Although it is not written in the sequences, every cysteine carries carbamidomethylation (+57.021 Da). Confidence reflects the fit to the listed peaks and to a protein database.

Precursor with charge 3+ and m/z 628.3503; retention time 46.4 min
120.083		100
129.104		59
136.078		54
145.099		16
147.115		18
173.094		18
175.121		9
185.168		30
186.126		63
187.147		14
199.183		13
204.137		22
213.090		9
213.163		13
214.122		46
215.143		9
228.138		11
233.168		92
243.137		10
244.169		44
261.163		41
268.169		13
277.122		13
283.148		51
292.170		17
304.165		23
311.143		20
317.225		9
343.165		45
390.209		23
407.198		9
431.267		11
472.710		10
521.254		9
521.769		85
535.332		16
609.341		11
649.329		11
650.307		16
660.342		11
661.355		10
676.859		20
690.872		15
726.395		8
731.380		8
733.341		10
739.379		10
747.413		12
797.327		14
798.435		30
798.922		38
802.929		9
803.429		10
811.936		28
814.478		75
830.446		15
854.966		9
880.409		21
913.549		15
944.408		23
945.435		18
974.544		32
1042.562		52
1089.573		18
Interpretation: LFELYKDPNLDYKPK - fairly confident, 90%
Modified residues: none; Elemental formula: C90H135N19O25; Theoretical neutral mass: 1881.9877 Da; Mass error: +22.0 ppm; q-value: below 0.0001; Measured neutral mass: 1882.029 Da; Order taken from the database: L1-F2, P8-D11, Y12-K13
Peak assignments: 120.083 [immonium F] | 129.104 [y1-H2O] | 136.078 [immonium Y] | 147.115 [y1] | 233.168 [a2] | 244.169 [y2] | 261.163 [b2] | 268.169 [y4²⁺] | 343.165 [int(NLD)] | 390.209 [b3] | 407.198 [int(YKD)] | 535.332 [y4] | 609.341 [y10²⁺] | 690.872 [y11²⁺] | 731.380 [int(PNLDYK)] | 747.413 [y12²⁺] | 802.929 [y13-H2O²⁺] | 803.429 [y13-NH3²⁺] | 811.936 [y13²⁺] | 974.544 [y8] | 1089.573 [y9]

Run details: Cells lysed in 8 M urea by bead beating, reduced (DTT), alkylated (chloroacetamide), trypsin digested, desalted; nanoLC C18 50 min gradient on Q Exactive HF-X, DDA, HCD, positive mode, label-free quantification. Experimental condition: material: bacterial cells; medium: meat simulation medium; time: exponential growth phase. The protein sample was treated with trypsin for digestion. The mass spectrometer used was Q Exactive HF-X, with HCD as the fragmentation method.